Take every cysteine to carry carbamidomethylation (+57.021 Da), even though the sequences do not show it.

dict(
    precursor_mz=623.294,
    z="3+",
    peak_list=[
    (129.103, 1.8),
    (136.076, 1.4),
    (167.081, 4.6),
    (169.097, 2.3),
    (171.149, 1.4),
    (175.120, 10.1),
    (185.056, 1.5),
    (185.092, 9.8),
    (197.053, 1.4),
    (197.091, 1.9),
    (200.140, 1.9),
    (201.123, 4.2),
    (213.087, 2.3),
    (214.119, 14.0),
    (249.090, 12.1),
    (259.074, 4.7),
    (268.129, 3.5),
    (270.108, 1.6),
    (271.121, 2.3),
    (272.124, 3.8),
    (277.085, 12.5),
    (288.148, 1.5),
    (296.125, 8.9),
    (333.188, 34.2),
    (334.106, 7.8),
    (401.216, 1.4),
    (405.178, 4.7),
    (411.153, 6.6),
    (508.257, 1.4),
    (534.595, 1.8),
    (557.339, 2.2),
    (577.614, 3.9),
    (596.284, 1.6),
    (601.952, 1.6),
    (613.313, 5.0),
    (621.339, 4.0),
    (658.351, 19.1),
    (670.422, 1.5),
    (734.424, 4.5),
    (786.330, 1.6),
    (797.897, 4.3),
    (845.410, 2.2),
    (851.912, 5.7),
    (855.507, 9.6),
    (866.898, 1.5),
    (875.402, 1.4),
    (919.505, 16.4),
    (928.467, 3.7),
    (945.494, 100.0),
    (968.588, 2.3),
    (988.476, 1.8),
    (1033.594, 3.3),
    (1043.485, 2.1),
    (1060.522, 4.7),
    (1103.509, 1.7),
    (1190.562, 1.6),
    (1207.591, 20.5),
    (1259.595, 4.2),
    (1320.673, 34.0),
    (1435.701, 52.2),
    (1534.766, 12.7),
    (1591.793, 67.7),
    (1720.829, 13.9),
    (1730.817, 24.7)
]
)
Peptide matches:
#1 M(ox)EGVDIFDMRPLDASR (very strong)
Mods: oxidation on M1; Chemical formula: C78H126N22O27S2; Calculated monoisotopic mass: 1866.8604 Da; Explained intensity: 71%; Bonds covered: 11 of 15; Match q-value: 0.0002; Organism: Verticillium dahliae
Ion assignments: 175.120 is y1, 213.087 is b2-64, 249.090 is a2, 259.074 is b2-18, 270.108 is b3-64, 272.124 is int. GVD, 277.085 is b2, 288.148 is int. MR, 333.188 is y3, 334.106 is b3, 658.351 is y6, 851.912 is y15-18(2+), 928.467 is y8-17, 945.494 is y8, 1043.485 is y9-17, 1060.522 is y9, 1190.562 is y10-17, 1207.591 is y10, 1320.673 is y11, 1435.701 is y12, 1534.766 is y13, 1591.793 is y14, 1720.829 is y15

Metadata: In terms of species, the sample is from Verticillium dahliae JR2. Experimental condition: strain: JR2; material: mycelium; medium: potato dextrose medium; time: 72 h growth; extract: GFP-Trap affinity pull-down. The sample was digested using trypsin. Instrument = Q Exactive HF. The peak lists were processed by MaxQuant, which moves fragments of known charge to their 1+ m/z.